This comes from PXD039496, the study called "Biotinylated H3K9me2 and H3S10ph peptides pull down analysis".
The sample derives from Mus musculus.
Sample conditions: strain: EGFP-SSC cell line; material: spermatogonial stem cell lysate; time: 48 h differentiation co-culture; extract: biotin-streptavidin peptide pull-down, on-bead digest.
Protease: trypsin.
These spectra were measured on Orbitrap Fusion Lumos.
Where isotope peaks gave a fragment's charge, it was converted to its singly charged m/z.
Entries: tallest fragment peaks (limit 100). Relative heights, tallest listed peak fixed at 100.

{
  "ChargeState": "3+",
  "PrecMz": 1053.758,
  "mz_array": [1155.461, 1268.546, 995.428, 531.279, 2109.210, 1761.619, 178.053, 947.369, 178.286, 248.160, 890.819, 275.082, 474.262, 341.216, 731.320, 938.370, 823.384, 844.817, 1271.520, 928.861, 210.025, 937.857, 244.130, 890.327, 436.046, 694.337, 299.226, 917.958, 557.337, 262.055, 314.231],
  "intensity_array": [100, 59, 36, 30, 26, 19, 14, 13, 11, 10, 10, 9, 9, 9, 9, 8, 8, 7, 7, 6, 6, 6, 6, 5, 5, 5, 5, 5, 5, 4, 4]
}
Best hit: KDKEDDGGEDDDANC[+57.0215]NLIC[+57.0215]GDEYGPETK
Chance of being right: 90%
Formula: C125H191N35O57S2
Theoretical neutral mass: 3158.2564 Da
Intensity explained: 69%
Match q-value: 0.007
Source protein: ATP-dependent RNA helicase A (Dhx9, O70133)
Residues: 596-623
Organism: Mus musculus
What each peak is:
1155.46 y10
1268.55 y11
995.43 y9
531.28 y5
1761.62 b16-NH3
248.16 y2
275.08 NC[+57.0215] internal
474.26 y4
341.22 NLI internal
731.32 b6
823.38 y7
937.86 b17-NH3(2+)
244.13 b2
694.34 y6